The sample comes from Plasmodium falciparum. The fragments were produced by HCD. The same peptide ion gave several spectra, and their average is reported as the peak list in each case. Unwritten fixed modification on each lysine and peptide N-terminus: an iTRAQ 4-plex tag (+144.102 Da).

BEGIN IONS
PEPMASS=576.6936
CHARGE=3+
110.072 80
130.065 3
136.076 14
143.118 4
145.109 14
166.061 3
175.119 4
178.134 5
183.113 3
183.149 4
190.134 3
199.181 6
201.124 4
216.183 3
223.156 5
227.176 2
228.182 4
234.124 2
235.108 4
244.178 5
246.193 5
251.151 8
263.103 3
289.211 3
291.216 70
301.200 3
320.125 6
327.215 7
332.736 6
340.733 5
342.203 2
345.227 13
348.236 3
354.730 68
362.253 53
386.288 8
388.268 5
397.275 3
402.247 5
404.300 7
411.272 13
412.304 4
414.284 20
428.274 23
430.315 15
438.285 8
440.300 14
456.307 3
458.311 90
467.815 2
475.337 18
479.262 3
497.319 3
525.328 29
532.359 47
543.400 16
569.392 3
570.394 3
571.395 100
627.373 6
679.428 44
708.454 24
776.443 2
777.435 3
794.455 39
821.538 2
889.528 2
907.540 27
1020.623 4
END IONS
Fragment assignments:
| m/z | ion |
|---|---|
| 291.216 | y1 +K |
| 362.253 | y2 +A |
| 475.337 | y3 +L |
| 532.359 | y4 +G |
| 679.428 | y5 +F |
| 794.455 | y6 +D |
| 907.540 | y7 +I |
| 1020.623 | y8 +I |
| 244.178 | b1 +V |
| 345.227 | b2 +T |
| 458.311 | b3 +L |
| 571.395 | b4 +I |
| 708.454 | b5 +H |
| 354.730 | b5++ |
| 821.538 | b6 +I |
| 411.272 | b6++ |
| 467.815 | b7++ +I |
| 525.328 | b8++ +D |
| 627.373 | b10++ +FG |
| 776.443 | y6-H2O |
| 777.435 | y6-NH3 |
| 889.528 | y7-H2O |
| 327.215 | b2-H2O |
| 440.300 | b3-H2O |
| 216.183 | a1 |
| 430.315 | a3 |
| 543.400 | a4 |
| 199.181 | internal LI-CO |
| 223.156 | internal IH-CO |
| 227.176 | internal LI |
| 235.108 | internal DF-CO |
| 251.151 | internal IH |
| 263.103 | internal DF |
| 320.125 | internal DFG |
| 342.203 | internal IID |
| 479.262 | internal HIID |
| 110.072 | imm. H |
| 145.109 | tag ion |
Candidate: VTLIHIIDFGLAK, firm, 99%
PTMs: only the fixed ones
Chemical formula: C77[13C]6H138N18[15N]2O19
Backbone bonds with an ion: 12 of 12
Protein's organism: Plasmodium falciparum
Order taken from the database: none